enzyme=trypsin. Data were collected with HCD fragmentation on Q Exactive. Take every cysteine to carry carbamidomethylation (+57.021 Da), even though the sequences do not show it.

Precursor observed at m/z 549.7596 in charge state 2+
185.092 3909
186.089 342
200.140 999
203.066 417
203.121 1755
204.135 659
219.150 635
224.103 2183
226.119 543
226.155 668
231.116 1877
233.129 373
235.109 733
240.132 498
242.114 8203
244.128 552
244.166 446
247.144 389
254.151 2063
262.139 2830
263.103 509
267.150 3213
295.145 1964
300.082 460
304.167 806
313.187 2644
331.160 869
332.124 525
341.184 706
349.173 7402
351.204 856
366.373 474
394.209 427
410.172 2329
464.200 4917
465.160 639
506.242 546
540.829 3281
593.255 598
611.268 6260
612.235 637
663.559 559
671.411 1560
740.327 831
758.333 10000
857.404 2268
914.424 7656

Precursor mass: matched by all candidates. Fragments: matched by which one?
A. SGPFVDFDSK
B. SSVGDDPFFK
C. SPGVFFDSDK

The answer is C, SPGVFFDSDK. Counting the matched b and y ions gives 5 for A, 2 for B and 11 for C.

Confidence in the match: confident
Ions assigned: 758.333 is y6 | 242.114 is b3 | 914.424 is y8 | 349.173 is y3 | 611.268 is y5 | 464.200 is y4 | 185.092 is b2 | 267.150 is internal FF-28 | 262.139 is y2 | 313.187 is a4 | 410.172 is internal FFD | 857.404 is y7 | 224.103 is b3-18 | 254.151 is internal PGV | 295.145 is internal FF | 331.160 is y3-18 | 740.327 is y6-18 | 304.167 is internal GVF | 235.109 is internal FD-28 | 341.184 is b4 | 465.160 is internal FDSD | 219.150 is internal VF-28 | 593.255 is y5-18 | 244.128 is y2-18 | 506.242 is y9^2 | 263.103 is internal FD | 203.066 is internal DS | 247.144 is internal VF